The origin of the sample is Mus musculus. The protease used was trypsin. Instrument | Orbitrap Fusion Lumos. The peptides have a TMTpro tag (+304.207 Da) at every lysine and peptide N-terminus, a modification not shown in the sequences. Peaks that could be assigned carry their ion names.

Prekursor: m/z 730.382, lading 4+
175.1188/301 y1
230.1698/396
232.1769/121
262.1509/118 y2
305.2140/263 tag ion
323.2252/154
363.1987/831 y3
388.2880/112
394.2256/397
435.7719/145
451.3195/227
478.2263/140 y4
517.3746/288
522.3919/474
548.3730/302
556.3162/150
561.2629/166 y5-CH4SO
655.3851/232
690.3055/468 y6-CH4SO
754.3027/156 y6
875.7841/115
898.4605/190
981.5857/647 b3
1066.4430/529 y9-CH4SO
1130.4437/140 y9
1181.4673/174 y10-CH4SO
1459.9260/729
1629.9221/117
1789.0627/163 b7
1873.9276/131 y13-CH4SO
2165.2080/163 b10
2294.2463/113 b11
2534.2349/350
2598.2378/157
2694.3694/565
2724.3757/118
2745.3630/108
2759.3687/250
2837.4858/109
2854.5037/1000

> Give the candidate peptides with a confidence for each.
KEDIFKDNFDEM(ox)DTSR
Match confidence: near certain, 99%